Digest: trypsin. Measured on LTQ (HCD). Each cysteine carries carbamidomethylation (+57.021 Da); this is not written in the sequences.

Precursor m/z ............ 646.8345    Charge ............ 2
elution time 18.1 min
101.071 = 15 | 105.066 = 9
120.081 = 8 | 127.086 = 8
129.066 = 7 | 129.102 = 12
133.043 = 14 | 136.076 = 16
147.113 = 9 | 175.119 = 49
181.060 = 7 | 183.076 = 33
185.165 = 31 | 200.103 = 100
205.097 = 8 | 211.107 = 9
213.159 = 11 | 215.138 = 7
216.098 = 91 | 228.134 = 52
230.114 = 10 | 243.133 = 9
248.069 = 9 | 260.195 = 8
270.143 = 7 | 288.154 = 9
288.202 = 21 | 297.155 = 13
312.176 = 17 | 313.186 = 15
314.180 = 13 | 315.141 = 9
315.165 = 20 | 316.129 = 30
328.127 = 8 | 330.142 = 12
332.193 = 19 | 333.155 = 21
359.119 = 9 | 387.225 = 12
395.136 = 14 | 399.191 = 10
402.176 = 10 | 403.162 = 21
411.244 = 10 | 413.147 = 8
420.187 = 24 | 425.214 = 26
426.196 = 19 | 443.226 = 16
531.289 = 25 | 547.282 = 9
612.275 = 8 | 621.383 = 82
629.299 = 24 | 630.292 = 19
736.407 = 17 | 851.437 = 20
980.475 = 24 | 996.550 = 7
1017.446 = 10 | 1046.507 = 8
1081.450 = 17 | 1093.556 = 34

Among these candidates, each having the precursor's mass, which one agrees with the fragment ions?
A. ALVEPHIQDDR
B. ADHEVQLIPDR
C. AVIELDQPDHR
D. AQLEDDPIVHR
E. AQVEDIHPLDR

D, i.e. AQLEDDPIVHR.

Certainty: 0.99
Annotated peaks:
m/z 200.103: b2
m/z 621.383: y5
m/z 175.119: y1
m/z 1093.556: y9
m/z 183.076: b2-NH3
m/z 980.475: y8
m/z 851.437: y7
m/z 736.407: y6
m/z 312.176: y2
m/z 101.071: imm. Q
m/z 313.186: b3
m/z 411.244: y3
m/z 547.282: y9^2